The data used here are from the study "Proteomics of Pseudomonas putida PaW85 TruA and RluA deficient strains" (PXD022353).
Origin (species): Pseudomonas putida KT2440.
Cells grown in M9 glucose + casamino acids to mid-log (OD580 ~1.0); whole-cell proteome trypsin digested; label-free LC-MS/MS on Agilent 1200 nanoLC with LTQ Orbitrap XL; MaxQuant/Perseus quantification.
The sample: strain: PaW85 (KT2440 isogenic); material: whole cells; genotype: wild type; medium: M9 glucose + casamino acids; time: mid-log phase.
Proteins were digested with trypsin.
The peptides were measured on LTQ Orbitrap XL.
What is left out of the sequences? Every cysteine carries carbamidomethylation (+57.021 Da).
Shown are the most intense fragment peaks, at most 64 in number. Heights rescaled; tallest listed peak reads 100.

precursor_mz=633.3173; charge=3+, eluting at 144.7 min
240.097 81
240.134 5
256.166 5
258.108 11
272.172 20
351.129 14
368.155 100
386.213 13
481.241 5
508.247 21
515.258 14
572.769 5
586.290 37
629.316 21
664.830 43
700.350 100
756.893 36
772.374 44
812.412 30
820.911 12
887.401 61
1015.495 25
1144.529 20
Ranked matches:
#1 EQQIAALEKDWAENPR 99%
Chemical formula: C82H128N24O28; Calculated mass: 1896.9330 Da; Share of listed intensity explained: 97%; Bond coverage: 13 of 15; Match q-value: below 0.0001; From protein: Isocitrate lyase (aceA, Q88FI0); Species: Pseudomonas putida; Order not shown by the fragments: E1-Q2, P15-R16
Peak annotations:
272.172	y2
386.213	y3
515.258	y4
586.290	y5
772.374	y6
887.401	y7
1015.495	y8
508.247	y8++
1144.529	y9
572.769	y9++
629.316	y10++
664.830	y11++
700.350	y12++
756.893	y13++
820.911	y14++
258.108	b2
812.412	y14-NH3++
240.097	b2-H2O
368.155	b3-H2O
481.241	b4-H2O
256.166	int IAA